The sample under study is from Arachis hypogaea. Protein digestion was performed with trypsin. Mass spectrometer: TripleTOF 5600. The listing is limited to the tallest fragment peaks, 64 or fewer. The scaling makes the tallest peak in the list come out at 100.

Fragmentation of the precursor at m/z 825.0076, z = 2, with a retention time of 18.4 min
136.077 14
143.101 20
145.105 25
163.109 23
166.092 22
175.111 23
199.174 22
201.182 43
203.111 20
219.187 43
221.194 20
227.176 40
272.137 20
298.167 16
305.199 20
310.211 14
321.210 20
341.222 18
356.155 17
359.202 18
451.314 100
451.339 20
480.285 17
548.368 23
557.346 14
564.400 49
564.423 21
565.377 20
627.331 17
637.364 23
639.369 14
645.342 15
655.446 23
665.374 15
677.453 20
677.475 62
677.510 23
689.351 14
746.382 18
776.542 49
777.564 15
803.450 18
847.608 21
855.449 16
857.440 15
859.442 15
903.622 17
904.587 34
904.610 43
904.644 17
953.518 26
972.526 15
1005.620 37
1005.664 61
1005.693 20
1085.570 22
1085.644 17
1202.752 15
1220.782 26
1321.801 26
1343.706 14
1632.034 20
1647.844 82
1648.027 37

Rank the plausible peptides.
ILTTSQTGAVIIK[iTRAQ8plex] (confidence 0.99)

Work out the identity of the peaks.
227.176,b2
310.211,b3-H2O
451.314,y1
564.400,y2
627.331,b6-NH3
677.475,y3
776.542,y4
847.608,y5
855.449,b9-H2O
904.610,y6
972.526,b10
1005.664,y7
1202.752,y9-H2O
1321.801,y10

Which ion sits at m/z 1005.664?
m/z 1005.664 is labelled y7, which refers to the last 7 residues (TGAVIIK), charge 1+.

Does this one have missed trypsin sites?
Zero.

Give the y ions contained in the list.
y1, y2, y3, y4, y5, y6, y7 and y10.